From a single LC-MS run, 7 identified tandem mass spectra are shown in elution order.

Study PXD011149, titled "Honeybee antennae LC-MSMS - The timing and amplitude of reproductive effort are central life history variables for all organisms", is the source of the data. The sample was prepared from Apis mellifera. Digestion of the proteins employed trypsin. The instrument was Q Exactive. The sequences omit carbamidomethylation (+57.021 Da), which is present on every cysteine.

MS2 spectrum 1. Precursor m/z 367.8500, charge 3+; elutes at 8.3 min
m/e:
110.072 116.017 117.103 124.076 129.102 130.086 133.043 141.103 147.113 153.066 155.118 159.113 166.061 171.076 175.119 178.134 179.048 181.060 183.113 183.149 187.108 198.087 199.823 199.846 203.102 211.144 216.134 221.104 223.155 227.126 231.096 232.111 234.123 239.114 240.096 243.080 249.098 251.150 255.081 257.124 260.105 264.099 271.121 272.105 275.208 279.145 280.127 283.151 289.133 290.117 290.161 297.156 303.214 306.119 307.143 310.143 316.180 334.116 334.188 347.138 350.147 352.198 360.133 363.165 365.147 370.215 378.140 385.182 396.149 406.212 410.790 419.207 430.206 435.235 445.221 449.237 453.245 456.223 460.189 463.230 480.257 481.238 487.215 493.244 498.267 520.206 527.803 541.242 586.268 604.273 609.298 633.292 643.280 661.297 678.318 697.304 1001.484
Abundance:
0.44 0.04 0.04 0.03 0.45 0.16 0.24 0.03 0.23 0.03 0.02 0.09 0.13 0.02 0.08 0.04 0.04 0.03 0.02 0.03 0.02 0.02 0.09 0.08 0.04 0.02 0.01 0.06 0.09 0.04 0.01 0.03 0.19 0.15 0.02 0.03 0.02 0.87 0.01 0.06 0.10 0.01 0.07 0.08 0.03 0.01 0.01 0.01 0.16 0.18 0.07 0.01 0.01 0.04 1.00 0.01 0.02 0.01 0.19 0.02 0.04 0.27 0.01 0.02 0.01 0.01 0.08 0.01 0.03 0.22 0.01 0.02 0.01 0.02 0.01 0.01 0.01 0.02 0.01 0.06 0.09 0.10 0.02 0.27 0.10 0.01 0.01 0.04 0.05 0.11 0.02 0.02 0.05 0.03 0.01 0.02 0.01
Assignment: LHTEQSVCK
Probability correct: 0.99
Mods: only the fixed ones; Molecular formula: C45H76N14O16S; Precursor mass error: -0.2 ppm; Organism: Apis mellifera; Measured neutral mass: 1100.528 Da
Matched peaks: y1 +K (147.113), y2 +C (307.143), y3 +V (406.212), y4 +S (493.244), b2 +LH (251.150), b3 +T (352.198), b4 +E (481.238), b5 +Q (609.298), y1-18 (129.102), y1-17 (130.086), y2-18 (289.133), y2-17 (290.117), y5-17 (604.273), b3-18 (334.188), b4-18 (463.230), b6-18 (678.318), a2 (223.155), a4 (453.245), SV-28 internal (159.113), SV internal (187.108), TE-28 internal (203.102), HT-18 internal (221.104), TE internal (231.096), VC-28 internal (232.111), HT internal (239.114), VC internal (260.105), SVC internal (347.138), imm(H) (110.072), imm(C(cam)) (133.043)

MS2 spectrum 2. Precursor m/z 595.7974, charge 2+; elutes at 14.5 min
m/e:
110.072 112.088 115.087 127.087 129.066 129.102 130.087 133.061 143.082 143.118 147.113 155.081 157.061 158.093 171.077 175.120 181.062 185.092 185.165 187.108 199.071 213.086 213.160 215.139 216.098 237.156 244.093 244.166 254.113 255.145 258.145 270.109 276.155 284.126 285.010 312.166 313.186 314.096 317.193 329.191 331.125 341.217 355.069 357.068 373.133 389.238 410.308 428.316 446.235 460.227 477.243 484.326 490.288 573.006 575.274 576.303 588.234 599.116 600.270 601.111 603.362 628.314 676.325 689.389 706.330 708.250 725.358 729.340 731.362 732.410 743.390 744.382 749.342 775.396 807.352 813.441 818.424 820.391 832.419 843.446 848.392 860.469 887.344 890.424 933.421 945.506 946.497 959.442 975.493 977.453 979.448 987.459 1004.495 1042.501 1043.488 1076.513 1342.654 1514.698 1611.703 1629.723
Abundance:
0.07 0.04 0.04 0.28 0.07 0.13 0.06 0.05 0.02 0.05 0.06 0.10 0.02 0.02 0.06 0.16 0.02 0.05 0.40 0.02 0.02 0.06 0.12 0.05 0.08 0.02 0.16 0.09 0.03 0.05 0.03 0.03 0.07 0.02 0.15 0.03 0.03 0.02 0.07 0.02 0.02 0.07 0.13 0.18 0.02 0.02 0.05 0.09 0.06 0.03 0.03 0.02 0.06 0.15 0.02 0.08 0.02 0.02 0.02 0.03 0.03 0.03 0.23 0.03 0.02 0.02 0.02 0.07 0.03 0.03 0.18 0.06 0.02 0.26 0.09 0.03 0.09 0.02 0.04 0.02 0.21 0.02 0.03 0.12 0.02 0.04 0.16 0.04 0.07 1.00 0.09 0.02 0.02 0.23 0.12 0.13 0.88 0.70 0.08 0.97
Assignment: TNDQEITIEK
Probability correct: 0.90
Mods: none; Molecular formula: C49H83N13O21; Precursor mass error: -2.0 ppm; Organism: Apis mellifera; Measured neutral mass: 1189.580 Da
Matched peaks: y1 +K (147.113), y2 +E (276.155), y3 +I (389.238), y4 +T (490.288), y5 +I (603.362), y6 +E (732.410), y7 +Q (860.469), y8 +D (975.493), b2 +TN (216.098), b3 +D (331.125), b5 +QE (588.234), y1-18 (129.102), y1-17 (130.087), y2-18 (258.145), y7-17 (843.446), b2-17 (199.071), b3-17 (314.096)

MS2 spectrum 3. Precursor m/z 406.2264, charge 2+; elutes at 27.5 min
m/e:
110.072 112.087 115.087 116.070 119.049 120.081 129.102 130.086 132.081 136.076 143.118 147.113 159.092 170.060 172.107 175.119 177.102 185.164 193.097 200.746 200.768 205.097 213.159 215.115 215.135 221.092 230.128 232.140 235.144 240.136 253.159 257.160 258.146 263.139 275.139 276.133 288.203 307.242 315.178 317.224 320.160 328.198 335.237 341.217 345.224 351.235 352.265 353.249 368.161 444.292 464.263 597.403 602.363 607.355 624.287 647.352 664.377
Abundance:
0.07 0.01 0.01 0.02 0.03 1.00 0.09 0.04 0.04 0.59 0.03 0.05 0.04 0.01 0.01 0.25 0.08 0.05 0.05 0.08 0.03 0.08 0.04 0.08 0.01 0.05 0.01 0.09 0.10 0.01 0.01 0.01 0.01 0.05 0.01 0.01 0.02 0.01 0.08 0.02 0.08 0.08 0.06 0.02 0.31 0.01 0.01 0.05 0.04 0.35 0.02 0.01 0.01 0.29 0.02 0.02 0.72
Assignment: FGYVIGR
Probability correct: 0.99
Mods: none; Molecular formula: C39H58N10O9; Precursor mass error: -0.7 ppm; Organism: Apis mellifera; Measured neutral mass: 810.438 Da
Matched peaks: y1 +R (175.119), y2 +G (232.140), y3 +I (345.224), y4 +V (444.292), y5 +Y (607.355), y6 +G (664.377), b2 +FG (205.097), b3 +Y (368.161), y2-17 (215.115), y3-17 (328.198), y6-17 (647.352), a2 (177.102), VI-28 internal (185.164), GY-28 internal (193.097), VI internal (213.159), GY internal (221.092), YV-28 internal (235.144), YV internal (263.139), GYV internal (320.160), imm(R-17) (112.087), imm(F) (120.081), imm(Y) (136.076)

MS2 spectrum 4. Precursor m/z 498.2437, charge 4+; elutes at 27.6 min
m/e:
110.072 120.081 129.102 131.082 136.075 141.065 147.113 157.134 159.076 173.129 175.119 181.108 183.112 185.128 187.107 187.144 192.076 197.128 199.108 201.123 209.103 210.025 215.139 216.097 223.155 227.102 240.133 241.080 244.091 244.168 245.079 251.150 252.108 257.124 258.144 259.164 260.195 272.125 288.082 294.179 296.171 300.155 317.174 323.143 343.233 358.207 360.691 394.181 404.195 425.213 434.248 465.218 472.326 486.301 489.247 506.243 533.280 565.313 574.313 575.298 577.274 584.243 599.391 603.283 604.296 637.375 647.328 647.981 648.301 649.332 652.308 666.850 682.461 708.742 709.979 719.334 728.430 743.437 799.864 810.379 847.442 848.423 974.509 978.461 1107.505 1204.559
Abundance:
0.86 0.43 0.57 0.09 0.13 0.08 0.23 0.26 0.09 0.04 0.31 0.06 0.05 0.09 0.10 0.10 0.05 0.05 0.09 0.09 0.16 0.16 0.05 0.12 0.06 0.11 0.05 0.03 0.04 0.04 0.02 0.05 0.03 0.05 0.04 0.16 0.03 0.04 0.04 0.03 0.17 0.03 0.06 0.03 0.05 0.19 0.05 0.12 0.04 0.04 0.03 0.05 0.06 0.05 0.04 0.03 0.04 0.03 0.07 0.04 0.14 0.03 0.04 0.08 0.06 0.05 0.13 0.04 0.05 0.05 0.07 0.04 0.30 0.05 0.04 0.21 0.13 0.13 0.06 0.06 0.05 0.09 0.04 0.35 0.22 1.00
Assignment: ALAHNAAHPEEEEPYRR
Probability correct: 0.99
Mods: none; Molecular formula: C85H128N28O28; Precursor mass error: +0.2 ppm; Organism: Apis mellifera; Measured neutral mass: 1988.946 Da
Matched peaks: y1 +R (175.119), y4^2+ +PYR (296.171), y5^2+ +E (360.691), y6^2+ +E (425.213), y7 +E (978.461), y8 +E (1107.505), y9 +P (1204.559), b2 +AL (185.128), b7 (649.332), y4-17 (574.313), a2 (157.134), NAA internal (257.124), AHN internal (323.143), AHNA internal (394.181), imm(H) (110.072), imm(Y) (136.075)

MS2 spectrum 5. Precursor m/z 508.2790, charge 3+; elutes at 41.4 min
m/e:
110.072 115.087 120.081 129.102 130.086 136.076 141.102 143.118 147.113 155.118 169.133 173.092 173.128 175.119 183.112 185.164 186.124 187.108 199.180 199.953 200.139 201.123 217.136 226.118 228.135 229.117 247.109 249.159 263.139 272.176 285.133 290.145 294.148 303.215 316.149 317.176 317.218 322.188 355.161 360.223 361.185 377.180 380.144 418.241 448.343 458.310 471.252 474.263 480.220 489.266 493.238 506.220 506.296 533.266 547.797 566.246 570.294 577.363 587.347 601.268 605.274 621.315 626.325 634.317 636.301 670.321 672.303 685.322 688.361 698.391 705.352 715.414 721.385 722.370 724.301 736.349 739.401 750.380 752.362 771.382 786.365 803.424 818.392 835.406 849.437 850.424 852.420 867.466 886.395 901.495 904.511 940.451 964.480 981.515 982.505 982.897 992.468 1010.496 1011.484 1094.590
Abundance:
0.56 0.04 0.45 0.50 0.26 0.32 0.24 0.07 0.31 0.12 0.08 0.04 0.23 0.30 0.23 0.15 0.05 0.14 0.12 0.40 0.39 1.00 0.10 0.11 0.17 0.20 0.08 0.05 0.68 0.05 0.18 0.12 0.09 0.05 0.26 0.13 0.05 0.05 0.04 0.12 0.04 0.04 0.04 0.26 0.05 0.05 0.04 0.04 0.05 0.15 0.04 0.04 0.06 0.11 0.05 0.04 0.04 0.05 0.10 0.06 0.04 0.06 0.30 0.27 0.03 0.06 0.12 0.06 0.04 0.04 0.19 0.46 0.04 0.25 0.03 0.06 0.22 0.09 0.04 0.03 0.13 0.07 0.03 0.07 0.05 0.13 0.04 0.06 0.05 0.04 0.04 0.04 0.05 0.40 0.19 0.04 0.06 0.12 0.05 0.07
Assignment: LSDIINQLHENVK
Probability correct: 0.99
Mods: none; Molecular formula: C66H111N19O22; Precursor mass error: +0.0 ppm; Organism: Apis mellifera; Measured neutral mass: 1521.815 Da
Matched peaks: y1 +K (147.113), y3 +NV (360.223), y4 +E (489.266), y5 +H (626.325), y6 +L (739.401), y7 +Q (867.466), y8 +N (981.515), y9 +I (1094.590), y9^2+ (547.797), b2 +LS (201.123), b3 +D (316.149), y1-18 (129.102), y1-17 (130.086), y4-18 (471.252), y8-17 (964.480), b2-18 (183.112), a2 (173.128), HENV internal (480.220), imm(H) (110.072)

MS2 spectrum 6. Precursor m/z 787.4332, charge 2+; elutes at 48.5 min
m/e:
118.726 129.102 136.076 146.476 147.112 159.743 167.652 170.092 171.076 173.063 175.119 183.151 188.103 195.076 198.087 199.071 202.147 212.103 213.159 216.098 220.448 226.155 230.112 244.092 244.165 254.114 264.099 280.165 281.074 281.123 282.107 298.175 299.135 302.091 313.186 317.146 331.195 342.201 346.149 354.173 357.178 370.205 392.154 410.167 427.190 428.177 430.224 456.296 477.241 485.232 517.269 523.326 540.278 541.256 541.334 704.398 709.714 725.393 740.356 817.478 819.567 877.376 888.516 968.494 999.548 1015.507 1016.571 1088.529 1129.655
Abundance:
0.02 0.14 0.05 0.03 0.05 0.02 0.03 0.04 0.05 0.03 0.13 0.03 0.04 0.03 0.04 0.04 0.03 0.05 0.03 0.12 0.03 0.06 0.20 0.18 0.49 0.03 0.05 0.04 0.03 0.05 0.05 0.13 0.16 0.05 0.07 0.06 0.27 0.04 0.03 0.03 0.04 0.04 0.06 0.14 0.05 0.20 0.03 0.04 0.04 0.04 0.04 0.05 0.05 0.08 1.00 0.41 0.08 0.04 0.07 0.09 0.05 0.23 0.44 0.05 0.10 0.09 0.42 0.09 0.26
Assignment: QSTQLQALYPLSPK
Probability correct: 0.99
Mods: none; Molecular formula: C71H116N18O22; Precursor mass error: +0.4 ppm; Organism: Apis mellifera; Measured neutral mass: 1572.852 Da
Matched peaks: y1 +K (147.112), y2 +P (244.165), y3 +S (331.195), y5 +PL (541.334), y6 +Y (704.398), y7 +L (817.478), y8 +A (888.516), y9 +Q (1016.571), y10 +L (1129.655), b2 +QS (216.098), b3 +T (317.146), y1-18 (129.102), y2-18 (226.155), y3-18 (313.186), y5-18 (523.326), y9-17 (999.548), b2-18 (198.087), b2-17 (199.071), b3-18 (299.135), b4-18 (427.190), b4-17 (428.177), b5-18 (540.278), b5-17 (541.256), b7-17 (740.356), b9-18 (1015.507), a2 (188.103), TQ-18 internal (212.103), TQ internal (230.112), PLS-18 internal (280.165), PLS internal (298.175), QLQ internal (370.205), imm(Y) (136.076)

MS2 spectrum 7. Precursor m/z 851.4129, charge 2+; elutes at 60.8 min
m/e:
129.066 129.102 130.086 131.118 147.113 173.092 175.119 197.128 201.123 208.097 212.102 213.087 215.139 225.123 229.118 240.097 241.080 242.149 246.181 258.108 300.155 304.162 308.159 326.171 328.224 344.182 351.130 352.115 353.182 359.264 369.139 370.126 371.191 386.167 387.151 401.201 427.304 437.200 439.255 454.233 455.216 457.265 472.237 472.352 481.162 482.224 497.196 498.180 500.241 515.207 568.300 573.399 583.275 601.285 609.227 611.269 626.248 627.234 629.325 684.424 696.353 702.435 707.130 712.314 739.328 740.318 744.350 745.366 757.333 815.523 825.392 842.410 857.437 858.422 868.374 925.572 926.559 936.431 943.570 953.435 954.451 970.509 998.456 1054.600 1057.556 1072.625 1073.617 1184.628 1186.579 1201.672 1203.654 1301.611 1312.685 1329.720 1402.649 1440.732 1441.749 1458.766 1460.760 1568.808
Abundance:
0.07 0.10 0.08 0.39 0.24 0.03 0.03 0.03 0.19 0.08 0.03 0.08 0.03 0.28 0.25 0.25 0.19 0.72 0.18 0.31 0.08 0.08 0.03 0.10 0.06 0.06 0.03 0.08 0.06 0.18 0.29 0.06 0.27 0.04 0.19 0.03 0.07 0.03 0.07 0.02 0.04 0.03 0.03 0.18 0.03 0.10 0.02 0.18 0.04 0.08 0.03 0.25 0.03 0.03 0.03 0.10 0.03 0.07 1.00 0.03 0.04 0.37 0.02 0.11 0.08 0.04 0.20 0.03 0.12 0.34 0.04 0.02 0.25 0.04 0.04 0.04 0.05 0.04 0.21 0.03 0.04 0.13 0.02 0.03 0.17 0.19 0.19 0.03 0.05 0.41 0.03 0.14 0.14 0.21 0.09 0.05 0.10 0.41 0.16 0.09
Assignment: DLATDESIIDPVEER
Probability correct: 0.99
Mods: none; Molecular formula: C71H116N18O30; Precursor mass error: +0.5 ppm; Organism: Apis mellifera; Measured neutral mass: 1700.811 Da
Matched peaks: y1 +R (175.119), y2 +E (304.162), y5 +PVE (629.325), y6 +D (744.350), y7 +I (857.437), y8 +I (970.509), y9 +S (1057.556), y10 +E (1186.579), y11 +D (1301.611), y12 +T (1402.649), b2 +DL (229.118), b3 +A (300.155), b4 +T (401.201), a2 (201.123), precursor-18^2+ (842.410), IDP internal (326.171), IIDP internal (439.255), PVEE internal (455.216)